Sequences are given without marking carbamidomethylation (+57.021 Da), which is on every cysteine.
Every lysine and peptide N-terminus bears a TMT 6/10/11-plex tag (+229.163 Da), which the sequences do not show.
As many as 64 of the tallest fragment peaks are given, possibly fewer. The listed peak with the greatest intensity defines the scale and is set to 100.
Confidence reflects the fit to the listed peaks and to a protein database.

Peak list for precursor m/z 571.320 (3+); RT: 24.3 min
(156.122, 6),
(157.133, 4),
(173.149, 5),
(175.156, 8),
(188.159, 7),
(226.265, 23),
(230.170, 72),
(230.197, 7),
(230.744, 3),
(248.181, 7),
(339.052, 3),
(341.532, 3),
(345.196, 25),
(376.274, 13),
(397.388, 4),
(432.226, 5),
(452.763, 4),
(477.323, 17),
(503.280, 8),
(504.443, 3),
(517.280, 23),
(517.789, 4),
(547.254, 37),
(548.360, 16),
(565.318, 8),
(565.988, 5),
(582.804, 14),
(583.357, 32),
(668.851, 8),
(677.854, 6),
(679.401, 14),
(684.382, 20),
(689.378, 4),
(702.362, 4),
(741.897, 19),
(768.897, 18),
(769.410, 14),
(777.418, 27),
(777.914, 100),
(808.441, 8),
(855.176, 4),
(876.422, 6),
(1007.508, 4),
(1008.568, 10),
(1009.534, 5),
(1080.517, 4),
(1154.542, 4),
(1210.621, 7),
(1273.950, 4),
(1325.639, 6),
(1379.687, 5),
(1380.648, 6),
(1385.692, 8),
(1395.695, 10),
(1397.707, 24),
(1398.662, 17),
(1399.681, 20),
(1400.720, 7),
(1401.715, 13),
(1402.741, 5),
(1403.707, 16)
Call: DSDKEMATK [0.99]
Molecular formula: C64[13C]12H129N14[15N]3O24S | Calculated mass: 1710.9431 Da | Share of listed intensity explained: 40% | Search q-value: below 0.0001 | Protein match: A-kinase anchor protein 12 (AKAP12, Q02952) | Location: 119-127 | Organism: Homo sapiens | Observed mass: 1710.938 Da | Stretches of unproven order: none
Peak labels: {"376.274": "y1", "477.323": "y2", "548.360": "y3", "679.401": "y4", "808.441": "y5", "583.357": "y6^2+", "684.382": "y8^2+", "345.196": "b1", "432.226": "b2", "547.254": "b3", "452.763": "b4^2+", "517.280": "b5^2+", "582.804": "b6^2+", "668.851": "b8^2+", "565.318": "precursor-H2O^3+", "230.170": "intact tag"}

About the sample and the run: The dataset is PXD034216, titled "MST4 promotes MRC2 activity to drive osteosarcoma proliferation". This one is from Homo sapiens. Experimental condition: strain: SaOS-2; material: osteosarcoma cells; tmt mix: MST4 overexpression and empty vector control, three replicates each. The protease used was trypsin. MS/MS on Orbitrap Fusion, fragmentation by HCD.